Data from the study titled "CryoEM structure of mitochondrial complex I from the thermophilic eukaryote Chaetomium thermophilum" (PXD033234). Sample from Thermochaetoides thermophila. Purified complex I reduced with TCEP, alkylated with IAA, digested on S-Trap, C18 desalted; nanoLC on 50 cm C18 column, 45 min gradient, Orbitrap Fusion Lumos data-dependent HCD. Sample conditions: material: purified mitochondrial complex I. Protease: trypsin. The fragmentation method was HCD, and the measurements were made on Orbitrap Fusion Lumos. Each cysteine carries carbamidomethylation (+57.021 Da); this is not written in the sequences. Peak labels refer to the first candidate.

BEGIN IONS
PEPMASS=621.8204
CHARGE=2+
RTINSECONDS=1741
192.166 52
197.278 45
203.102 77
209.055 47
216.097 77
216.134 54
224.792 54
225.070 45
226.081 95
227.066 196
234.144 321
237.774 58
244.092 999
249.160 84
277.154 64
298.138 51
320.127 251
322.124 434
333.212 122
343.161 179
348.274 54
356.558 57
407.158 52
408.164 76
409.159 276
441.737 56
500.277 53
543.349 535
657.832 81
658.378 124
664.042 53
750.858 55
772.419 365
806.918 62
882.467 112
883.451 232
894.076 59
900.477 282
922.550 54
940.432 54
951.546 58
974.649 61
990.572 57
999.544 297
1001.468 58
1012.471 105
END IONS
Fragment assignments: 216.097 a(2)+ | 216.134 y(2)-H2O+ | 226.081 b(2)-H2O+ | 227.066 b(2)-NH3+ | 234.144 y(2)+ | 244.092 b(2)+ | 333.212 y(3)+ | 343.161 b(3)+ | 441.737 y(8)-H2O++ | 500.277 y(9)++ | 543.349 y(5)+ | 658.378 y(6)+ | 772.419 y(7)+ | 882.467 y(8)-H2O+ | 883.451 y(8)-NH3+ | 900.477 y(8)+ | 999.544 y(9)+
Putative peptide: DQVQNDPLVSK 0.99
Modifications: none; Chemical formula: C52H87N15O20; Calculated mass: 1241.6252 Da; Precursor mass error: +0.9 ppm; Share of listed intensity explained: 62%; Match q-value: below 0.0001; From protein: Calcium-transporting ATPase (CTHT_0054200, G0SBN4); Location: 556-566